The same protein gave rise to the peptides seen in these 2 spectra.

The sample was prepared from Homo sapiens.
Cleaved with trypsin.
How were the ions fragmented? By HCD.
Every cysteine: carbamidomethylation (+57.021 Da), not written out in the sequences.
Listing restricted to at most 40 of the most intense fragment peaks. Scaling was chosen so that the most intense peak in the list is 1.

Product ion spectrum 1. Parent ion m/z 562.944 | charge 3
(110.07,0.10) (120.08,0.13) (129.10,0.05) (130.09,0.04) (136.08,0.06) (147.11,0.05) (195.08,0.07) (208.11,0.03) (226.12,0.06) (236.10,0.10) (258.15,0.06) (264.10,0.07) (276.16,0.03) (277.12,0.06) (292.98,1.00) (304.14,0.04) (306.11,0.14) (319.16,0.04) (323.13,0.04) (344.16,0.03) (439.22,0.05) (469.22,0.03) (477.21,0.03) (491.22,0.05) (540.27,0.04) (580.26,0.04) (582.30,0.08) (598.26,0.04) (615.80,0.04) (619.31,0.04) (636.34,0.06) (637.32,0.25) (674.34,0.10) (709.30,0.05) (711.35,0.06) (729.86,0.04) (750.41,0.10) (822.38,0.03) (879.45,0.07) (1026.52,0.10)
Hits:
1. NPQPSHFELPTYQ(+0.98)K: 0.99
Ions assigned: 147.11 [y1] | 276.16 [y2] | 439.22 [y3] | 540.27 [y4] | 637.32 [y5] | 319.16 [y5 2+] | 750.41 [y6] | 879.45 [y7] | 1026.52 [y8] | 582.30 [y9 2+] | 674.34 [y11 2+] | 129.10 [y1-H2O] | 130.09 [y1-NH3] | 258.15 [y2-H2O] | 619.31 [y5-H2O] | 729.86 [y12-NH3 2+] | 195.08 [b2-NH3] | 323.13 [b3-NH3] | 615.80 [b11-H2O 2+] | 226.12 [PQ internal] | 277.12 [FE internal] | 469.22 [PSHF internal] | 491.22 [PTYQ(+0.98) internal] | 598.26 [PSHFE internal] | 711.35 [PSHFEL internal] | 110.07 [imm H] | 120.08 [imm F] | 136.08 [imm Y]

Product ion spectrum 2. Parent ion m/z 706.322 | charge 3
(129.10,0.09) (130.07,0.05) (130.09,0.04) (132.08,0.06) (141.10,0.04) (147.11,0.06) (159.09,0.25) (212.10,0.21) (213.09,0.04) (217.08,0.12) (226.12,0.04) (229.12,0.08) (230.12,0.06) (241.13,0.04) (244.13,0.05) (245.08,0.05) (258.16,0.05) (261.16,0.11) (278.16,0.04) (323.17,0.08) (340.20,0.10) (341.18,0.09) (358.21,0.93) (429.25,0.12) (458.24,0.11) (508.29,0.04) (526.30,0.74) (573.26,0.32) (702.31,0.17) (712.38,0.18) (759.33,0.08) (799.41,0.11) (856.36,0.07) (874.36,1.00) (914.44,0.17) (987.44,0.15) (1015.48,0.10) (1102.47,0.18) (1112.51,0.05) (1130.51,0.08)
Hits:
1. TRAEDEGDLDTN(+0.98)SWPAPNK: 0.99
Ions assigned: 147.11 [y1] | 261.16 [y2] | 358.21 [y3] | 429.25 [y4] | 526.30 [y5] | 712.38 [y6] | 799.41 [y7] | 914.44 [y8] | 1015.48 [y9] | 1130.51 [y10] | 258.16 [b2] | 458.24 [b4] | 573.26 [b5] | 702.31 [b6] | 759.33 [b7] | 874.36 [b8] | 987.44 [b9] | 1102.47 [b10] | 129.10 [y1-H2O] | 130.09 [y1-NH3] | 244.13 [y2-NH3] | 340.20 [y3-H2O] | 341.18 [y3-NH3] | 1112.51 [y10-H2O] | 241.13 [b2-NH3] | 856.36 [b8-H2O] | 212.10 [PN internal] | 217.08 [DT internal] | 229.12 [DL internal] | 245.08 [ED internal] | 159.09 [imm W]

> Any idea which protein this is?
Nonsense-mediated mRNA decay factor SMG8 (SMG8, Q8ND04).

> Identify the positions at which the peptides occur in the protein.
NPQPSHFELPTYQK (434-447), TRAEDEGDLDTNSWPAPNK (804-822).

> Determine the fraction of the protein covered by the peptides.
Residue count: 33 covered of 991 total (3%).